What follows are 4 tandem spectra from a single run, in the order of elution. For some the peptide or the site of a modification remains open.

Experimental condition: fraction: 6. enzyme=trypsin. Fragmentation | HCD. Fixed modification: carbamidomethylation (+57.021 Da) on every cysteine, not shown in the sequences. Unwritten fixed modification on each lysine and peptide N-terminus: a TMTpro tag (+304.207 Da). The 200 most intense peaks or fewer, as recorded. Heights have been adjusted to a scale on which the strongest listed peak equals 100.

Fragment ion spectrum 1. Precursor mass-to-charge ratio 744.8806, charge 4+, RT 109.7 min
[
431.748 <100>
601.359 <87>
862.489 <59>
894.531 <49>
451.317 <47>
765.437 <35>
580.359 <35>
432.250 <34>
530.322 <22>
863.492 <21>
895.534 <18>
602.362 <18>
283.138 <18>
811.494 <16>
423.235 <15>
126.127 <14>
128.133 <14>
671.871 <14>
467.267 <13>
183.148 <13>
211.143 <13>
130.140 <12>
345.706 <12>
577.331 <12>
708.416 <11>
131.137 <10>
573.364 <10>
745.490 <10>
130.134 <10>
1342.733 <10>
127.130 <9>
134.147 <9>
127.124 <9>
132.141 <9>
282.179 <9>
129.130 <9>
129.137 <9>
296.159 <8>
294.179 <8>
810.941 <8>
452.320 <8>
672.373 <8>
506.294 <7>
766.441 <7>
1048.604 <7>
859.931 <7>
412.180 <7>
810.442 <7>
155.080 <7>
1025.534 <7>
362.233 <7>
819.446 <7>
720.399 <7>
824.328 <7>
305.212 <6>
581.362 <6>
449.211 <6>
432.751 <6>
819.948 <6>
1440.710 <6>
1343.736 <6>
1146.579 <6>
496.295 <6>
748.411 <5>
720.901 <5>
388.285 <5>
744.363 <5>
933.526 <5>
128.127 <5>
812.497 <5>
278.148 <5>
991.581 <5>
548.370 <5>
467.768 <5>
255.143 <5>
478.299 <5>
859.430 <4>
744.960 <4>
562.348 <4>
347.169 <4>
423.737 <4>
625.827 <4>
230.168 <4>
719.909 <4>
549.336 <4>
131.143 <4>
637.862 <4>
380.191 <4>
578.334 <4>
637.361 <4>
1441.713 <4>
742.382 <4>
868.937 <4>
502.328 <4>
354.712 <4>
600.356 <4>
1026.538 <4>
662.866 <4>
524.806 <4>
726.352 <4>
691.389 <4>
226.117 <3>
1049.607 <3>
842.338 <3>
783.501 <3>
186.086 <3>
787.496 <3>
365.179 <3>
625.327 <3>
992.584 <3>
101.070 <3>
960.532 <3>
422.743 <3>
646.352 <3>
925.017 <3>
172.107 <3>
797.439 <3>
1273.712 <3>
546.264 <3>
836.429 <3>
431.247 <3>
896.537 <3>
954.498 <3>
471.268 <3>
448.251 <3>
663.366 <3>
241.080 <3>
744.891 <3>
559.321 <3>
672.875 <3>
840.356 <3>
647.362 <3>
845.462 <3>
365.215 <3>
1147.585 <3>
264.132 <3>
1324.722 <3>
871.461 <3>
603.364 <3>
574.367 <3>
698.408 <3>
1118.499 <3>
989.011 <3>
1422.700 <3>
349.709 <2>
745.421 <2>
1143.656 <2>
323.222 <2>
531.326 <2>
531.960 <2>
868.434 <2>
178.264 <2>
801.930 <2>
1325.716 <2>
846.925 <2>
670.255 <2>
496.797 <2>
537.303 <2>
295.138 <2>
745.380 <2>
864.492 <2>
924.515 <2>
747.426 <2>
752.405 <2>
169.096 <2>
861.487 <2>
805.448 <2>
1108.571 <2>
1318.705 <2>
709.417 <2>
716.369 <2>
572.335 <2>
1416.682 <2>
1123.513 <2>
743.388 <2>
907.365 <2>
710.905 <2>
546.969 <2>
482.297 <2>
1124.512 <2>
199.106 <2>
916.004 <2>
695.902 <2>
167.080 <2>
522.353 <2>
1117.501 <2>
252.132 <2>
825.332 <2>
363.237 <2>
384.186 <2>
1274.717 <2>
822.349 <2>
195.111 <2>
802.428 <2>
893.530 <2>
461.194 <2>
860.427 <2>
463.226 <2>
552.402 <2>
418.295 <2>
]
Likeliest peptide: GPAAPLT[+79.9663]PGPQS[+79.9663]PPTPLAPGQEK [0.95]
Elemental formula: C115[13C]14H210N28[15N]4O43P2
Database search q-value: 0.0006
Fragment assignments: Q immonium (101.07), tag reporter (126.13), tag reporter (127.12), tag reporter (127.13), tag reporter (128.13), tag reporter (128.13), tag reporter (129.13), tag reporter (129.14), tag reporter (130.13), tag reporter (130.14), tag reporter (131.14), tag reporter (131.14), tag reporter (132.14), tag reporter (134.15), int(PG) (155.08), int(PA) (169.10), int(PL-CO) (183.15), int(GQ) (186.09), int(PP) (195.11), int(PT) (199.11), int(PL) (211.14), int(PQ) (226.12), int(PGP) (252.13), int(PPT-H2O) (278.15), int(APL) (282.18), int(GPQ) (283.14), int(PPT) (296.16), cleaved tag (305.21), y3-H2O++ (345.71), y3++ (354.71), b1 (362.23), b1 isotope (363.24), int(PGPQ) (380.19), int(PGQE) (412.18), y5-H2O++ (422.74), y5-NH3++ (423.24), y5-NH3++ isotope (423.74), y5++ (431.75), y5++ isotope (432.25), y5++ 2nd isotope (432.75), y1 (451.32), y1 isotope (452.32), y6++ (467.27), y6++ isotope (467.77), a3 (502.33), int(PPTPL) (506.29), b3 (530.32), b3 isotope (531.33), y2-H2O (562.35), y8++ (572.34), a4 (573.36), a4 isotope (574.37), int(PPTPLA) (577.33), int(PPTPLA) isotope (578.33), y2 (580.36), y2 isotope (581.36), b4 (601.36), b4 isotope (602.36), b4 2nd isotope (603.36), y10-NH3++ (662.87), y10-NH3++ isotope (663.37), y3-NH3 (691.39), b5 (698.41), y3 (708.42), y3 isotope (709.42), y11-H2O++ (710.91), y11++ (719.91), y4-H2O (747.43), y4-NH3 (748.41), y4 (765.44), y4 isotope (766.44), a6 (783.50), b6 (811.49), b6 isotope (812.50), y5-NH3 (845.46), y5 (862.49), y5 isotope (863.49), y5 2nd isotope (864.49), b7-H3PO4 (894.53), b7-H3PO4 isotope (895.53), b7-H3PO4 2nd isotope (896.54), y6 (933.53), b8-H3PO4 (991.58), b8-H3PO4 isotope (992.58), b9-H3PO4 (1048.60), b9-H3PO4 isotope (1049.61), y8 (1143.66), b9 (1146.58), b9 isotope (1147.59), b11-H3PO4 (1273.71), b11-H3PO4 isotope (1274.72), b12-H3PO4 (1440.71), b12-H3PO4 isotope (1441.71)

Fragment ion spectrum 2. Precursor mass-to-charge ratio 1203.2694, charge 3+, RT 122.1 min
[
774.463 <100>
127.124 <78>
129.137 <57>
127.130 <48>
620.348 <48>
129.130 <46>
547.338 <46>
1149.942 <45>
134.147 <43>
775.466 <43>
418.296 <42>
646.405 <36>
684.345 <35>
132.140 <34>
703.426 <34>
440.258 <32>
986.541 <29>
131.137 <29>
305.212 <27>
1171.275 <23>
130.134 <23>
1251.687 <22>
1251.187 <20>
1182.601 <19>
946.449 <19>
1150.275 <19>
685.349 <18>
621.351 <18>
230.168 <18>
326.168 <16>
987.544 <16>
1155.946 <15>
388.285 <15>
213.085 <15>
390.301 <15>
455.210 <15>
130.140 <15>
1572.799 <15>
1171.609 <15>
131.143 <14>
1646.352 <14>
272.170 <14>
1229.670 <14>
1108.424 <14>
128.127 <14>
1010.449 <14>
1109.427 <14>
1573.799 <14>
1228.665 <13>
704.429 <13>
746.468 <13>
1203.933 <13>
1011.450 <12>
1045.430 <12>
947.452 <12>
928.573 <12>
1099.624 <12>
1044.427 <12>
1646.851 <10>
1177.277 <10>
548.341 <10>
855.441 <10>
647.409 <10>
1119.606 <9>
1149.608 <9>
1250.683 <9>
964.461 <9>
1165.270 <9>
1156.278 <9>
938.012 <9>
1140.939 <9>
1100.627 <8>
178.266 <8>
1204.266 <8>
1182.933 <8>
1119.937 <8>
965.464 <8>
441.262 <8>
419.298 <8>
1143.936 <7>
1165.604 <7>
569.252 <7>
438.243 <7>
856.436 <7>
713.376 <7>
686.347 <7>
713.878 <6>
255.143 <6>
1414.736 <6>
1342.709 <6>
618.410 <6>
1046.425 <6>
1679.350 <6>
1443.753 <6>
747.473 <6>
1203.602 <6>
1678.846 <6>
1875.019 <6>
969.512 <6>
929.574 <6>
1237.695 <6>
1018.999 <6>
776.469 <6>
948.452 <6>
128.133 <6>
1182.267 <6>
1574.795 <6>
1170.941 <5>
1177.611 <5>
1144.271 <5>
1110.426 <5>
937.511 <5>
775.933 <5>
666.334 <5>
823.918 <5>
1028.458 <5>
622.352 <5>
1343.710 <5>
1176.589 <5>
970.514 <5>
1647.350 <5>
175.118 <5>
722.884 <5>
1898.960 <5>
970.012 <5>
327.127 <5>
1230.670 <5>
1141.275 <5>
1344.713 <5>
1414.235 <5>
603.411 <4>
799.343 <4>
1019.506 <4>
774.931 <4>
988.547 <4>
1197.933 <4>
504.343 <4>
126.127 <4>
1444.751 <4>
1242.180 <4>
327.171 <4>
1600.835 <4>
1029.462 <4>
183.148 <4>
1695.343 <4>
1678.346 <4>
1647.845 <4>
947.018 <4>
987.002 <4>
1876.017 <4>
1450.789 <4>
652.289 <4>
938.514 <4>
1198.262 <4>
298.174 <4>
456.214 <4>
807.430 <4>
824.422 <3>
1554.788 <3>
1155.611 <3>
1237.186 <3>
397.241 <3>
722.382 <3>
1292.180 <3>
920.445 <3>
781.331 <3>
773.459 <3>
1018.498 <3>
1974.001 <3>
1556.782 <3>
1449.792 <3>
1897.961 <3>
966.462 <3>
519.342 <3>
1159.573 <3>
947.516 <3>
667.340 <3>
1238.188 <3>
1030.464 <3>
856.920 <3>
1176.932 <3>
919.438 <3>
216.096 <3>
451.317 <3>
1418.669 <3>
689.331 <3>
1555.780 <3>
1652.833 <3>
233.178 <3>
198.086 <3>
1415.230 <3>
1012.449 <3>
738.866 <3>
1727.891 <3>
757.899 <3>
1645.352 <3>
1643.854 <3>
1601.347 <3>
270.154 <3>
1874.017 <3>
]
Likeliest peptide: IEVGAPDLENTEPIDVAKPCS[+79.9663]PM[+15.9949]PAPR [0.99]
Elemental formula: C141[13C]14H254N35[15N]4O52PS2
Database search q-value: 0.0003
Fragment assignments: tag reporter (126.13), tag reporter (127.12), tag reporter (127.13), tag reporter (128.13), tag reporter (128.13), tag reporter (129.13), tag reporter (129.14), tag reporter (130.13), tag reporter (130.14), tag reporter (131.14), tag reporter (131.14), tag reporter (132.14), tag reporter (134.15), y1 (175.12), int(NT-H2O) (198.09), int(PD) (213.09), int(NT) (216.10), y2-NH3 (255.14), y2 (272.17), cleaved tag (305.21), int(PDL) (326.17), int(PDL) isotope (327.17), a1 (390.30), b1 (418.30), b1 isotope (419.30), y4 (440.26), y4 isotope (441.26), int(PDLE) (455.21), int(PDLE) isotope (456.21), int(AK) (504.34), a2 (519.34), b2 (547.34), b2 isotope (548.34), int(PDLEN) (569.25), int(VAK) (603.41), a3 (618.41), y6-CH4SO (620.35), y6-CH4SO isotope (621.35), y6-CH4SO 2nd isotope (622.35), b3 (646.41), b3 isotope (647.41), y6 (684.35), y6 isotope (685.35), y6 2nd isotope (686.35), b4 (703.43), b4 isotope (704.43), a5 (746.47), a5 isotope (747.47), b5 (774.46), b5 isotope (775.47), b5 2nd isotope (776.47), int(PIDVAK) (928.57), int(PIDVAK) isotope (929.57), y15-H3PO4++ (969.51), y15-H3PO4++ isotope (970.01), y15-H3PO4++ 2nd isotope (970.51), b7 (986.54), b7 isotope (987.54), b7 2nd isotope (988.55), y9-H3PO4 (1010.45), y9-H3PO4 isotope (1011.45), y9-H3PO4 2nd isotope (1012.45), y15++ (1018.50), y15++ isotope (1019.00), y15++ 2nd isotope (1019.51), y9-CH4SO (1044.43), y9-CH4SO isotope (1045.43), y9-CH4SO 2nd isotope (1046.43), b8 (1099.62), b8 isotope (1100.63), y9 (1108.42), y9 isotope (1109.43), y9 2nd isotope (1110.43), b9 (1228.67), b9 isotope (1229.67), b9 2nd isotope (1230.67), b18-NH3++ (1242.18), b18++ (1250.68), b18++ isotope (1251.19), b18++ 2nd isotope (1251.69), b10 (1342.71), b10 isotope (1343.71), b10 2nd isotope (1344.71), b11 (1443.75), b11 isotope (1444.75), b12-H2O (1554.79), b12-H2O isotope (1555.78), b12-H2O 2nd isotope (1556.78), b12 (1572.80), b12 isotope (1573.80), b12 2nd isotope (1574.80), b13-NH3 (1652.83), y13-H3PO4 (1727.89), b15 (1897.96), b15 isotope (1898.96)

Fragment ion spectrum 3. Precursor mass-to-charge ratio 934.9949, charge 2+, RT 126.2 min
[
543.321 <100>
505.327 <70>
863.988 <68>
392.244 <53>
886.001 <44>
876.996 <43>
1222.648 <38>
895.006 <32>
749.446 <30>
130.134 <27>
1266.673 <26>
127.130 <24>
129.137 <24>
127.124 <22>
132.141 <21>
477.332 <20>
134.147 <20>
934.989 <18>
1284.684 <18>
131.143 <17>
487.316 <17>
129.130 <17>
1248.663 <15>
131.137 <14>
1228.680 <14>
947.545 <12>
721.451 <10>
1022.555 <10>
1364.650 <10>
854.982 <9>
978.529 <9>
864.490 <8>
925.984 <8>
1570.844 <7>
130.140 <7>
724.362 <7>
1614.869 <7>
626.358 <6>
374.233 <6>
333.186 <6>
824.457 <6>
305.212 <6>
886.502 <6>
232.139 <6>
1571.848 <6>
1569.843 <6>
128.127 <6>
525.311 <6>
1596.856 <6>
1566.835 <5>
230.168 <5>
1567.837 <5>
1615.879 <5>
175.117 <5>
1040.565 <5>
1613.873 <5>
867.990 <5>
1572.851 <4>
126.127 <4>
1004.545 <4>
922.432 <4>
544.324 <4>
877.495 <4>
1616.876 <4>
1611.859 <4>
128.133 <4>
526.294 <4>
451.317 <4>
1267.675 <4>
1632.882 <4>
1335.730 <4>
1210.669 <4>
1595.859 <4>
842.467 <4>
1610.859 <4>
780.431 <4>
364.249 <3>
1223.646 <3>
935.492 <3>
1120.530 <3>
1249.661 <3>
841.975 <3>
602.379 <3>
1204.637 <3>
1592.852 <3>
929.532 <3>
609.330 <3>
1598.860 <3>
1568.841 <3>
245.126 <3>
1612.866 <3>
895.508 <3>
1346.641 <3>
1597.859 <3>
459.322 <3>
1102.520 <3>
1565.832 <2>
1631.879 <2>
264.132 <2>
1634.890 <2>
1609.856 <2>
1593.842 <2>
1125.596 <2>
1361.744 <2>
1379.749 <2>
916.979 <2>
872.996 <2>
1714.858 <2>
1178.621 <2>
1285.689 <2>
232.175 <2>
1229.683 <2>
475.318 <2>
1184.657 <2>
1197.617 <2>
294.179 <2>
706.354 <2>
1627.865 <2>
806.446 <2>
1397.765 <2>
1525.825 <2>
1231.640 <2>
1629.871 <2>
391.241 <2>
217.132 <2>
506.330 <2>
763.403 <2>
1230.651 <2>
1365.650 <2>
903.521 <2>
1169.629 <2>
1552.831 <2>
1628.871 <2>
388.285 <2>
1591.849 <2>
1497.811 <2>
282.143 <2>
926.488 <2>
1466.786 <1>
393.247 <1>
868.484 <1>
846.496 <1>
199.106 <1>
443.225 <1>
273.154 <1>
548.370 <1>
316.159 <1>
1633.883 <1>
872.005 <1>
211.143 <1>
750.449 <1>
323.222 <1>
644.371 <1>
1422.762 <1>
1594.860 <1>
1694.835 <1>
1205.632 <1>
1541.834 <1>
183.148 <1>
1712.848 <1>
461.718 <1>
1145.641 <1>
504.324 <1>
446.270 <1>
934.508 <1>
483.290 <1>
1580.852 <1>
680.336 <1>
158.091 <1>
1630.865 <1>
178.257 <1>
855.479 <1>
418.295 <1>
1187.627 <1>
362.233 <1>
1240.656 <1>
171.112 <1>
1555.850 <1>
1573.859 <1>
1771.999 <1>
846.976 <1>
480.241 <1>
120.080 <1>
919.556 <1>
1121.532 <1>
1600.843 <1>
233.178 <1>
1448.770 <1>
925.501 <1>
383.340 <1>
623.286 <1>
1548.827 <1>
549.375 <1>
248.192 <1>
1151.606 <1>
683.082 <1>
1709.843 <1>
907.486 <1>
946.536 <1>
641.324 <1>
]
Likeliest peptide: SIPFPTPTT[+79.9663]PLTGR [0.98]
Elemental formula: C76[13C]7H135N18[15N]2O26P
Fragment assignments: F immonium (120.08), tag reporter (126.13), tag reporter (127.12), tag reporter (127.13), tag reporter (128.13), tag reporter (128.13), tag reporter (129.13), tag reporter (129.14), tag reporter (130.13), tag reporter (130.14), tag reporter (131.14), tag reporter (131.14), tag reporter (132.14), tag reporter (134.15), y1-NH3 (158.09), int(PT-CO) (171.11), y1 (175.12), int(IP-CO) (183.15), int(PT) (199.11), int(IP) (211.14), int(PF-CO) (217.13), y2 (232.14), int(PF) (245.13), cleaved tag (305.21), y3-NH3 (316.16), y3 (333.19), a1 (364.25), b1 (392.24), b1 isotope (393.25), int(PFPT) (443.23), y4 (446.27), y8++ (461.72), a2 (477.33), b2-H2O (487.32), b2 (505.33), b2 isotope (506.33), y5-H2O (525.31), y5-NH3 (526.29), y5 (543.32), y5 isotope (544.32), b3 (602.38), y6-H3PO4 (626.36), int(PFPTPT) (641.32), a4 (721.45), b4 (749.45), b4 isotope (750.45), y8-H3PO4 (824.46), b5 (846.50), p-H3PO4++ (886.00), p-H3PO4++ isotope (886.50), a6 (919.56), y8 (922.43), y9-H3PO4 (925.50), p-H2O++ (925.98), p-H2O++ isotope (926.49), b6-H2O (929.53), p++ (934.99), p++ isotope (935.49), b6 (947.55), y10-H3PO4 (1022.56), y10-H2O (1102.52), y10 (1120.53), y10 isotope (1121.53), b8 (1145.64), y11-H3PO4 (1169.63), b9-H3PO4 (1228.68), b9-H3PO4 isotope (1229.68), y12-H3PO4 (1266.67), y12-H3PO4 isotope (1267.68), y12-H2O (1346.64), y12 (1364.65), y12 isotope (1365.65), y13-H3PO4 (1379.75)

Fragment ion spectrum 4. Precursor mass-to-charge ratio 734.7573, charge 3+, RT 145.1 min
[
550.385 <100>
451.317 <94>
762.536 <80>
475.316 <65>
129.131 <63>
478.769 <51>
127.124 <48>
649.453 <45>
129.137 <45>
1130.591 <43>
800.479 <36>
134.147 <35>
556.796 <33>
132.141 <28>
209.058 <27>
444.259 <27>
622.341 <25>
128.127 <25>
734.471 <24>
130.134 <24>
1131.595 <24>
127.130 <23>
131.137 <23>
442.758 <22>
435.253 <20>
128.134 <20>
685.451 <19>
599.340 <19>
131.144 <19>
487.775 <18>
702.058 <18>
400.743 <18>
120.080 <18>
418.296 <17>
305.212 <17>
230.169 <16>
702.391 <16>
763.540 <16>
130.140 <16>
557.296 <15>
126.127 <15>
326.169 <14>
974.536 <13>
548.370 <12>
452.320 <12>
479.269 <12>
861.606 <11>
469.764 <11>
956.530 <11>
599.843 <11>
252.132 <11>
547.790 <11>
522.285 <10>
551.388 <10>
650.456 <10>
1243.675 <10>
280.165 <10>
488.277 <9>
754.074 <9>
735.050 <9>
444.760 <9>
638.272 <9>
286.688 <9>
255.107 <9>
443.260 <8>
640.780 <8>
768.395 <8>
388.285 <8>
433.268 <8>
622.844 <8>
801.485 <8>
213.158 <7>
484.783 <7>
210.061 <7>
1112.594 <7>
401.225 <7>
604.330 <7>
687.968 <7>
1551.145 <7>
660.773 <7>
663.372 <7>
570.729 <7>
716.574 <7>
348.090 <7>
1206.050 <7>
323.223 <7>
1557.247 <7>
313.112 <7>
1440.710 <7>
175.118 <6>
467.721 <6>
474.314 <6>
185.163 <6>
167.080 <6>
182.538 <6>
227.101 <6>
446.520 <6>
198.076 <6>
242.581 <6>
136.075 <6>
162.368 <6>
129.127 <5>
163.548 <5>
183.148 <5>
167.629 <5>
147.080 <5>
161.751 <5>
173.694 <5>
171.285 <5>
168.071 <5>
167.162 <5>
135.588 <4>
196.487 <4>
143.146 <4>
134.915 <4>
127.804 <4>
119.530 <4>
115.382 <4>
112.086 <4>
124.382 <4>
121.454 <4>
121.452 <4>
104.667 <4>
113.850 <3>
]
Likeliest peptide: GIPLDSSS[+79.9663]SLVIVVK [0.55]; alternatively GIPLDSSSS[+79.9663]LVIVVK [0.30]; alternatively GIPLDSS[+79.9663]SSLVIVVK [0.05]; alternatively GIPLDS[+79.9663]SSSLVIVVK [0.05]
Fragment assignments, assuming the first: tag reporter (126.13), tag reporter (127.12), tag reporter (127.13), tag reporter (128.13), tag reporter (128.13), tag reporter (129.13), tag reporter (129.13), tag reporter (129.14), tag reporter (130.13), tag reporter (130.14), tag reporter (131.14), tag reporter (131.14), tag reporter (132.14), tag reporter (134.15), int(LV-CO) (185.16), int(LV) (213.16), cleaved tag (305.21), int(PLD) (326.17), y1 (451.32), y1 isotope (452.32), b2 (475.32), y2 (550.39), y2 isotope (551.39), y3 (649.45), y3 isotope (650.46), b4 (685.45), y4 (762.54), y4 isotope (763.54), b5 (800.48), b5 isotope (801.49), y5 (861.61), b7-H2O (956.53), b7 (974.54), b9-H3PO4 (1130.59), b9-H3PO4 isotope (1131.60), b10-H3PO4 (1243.68), b11 (1440.71)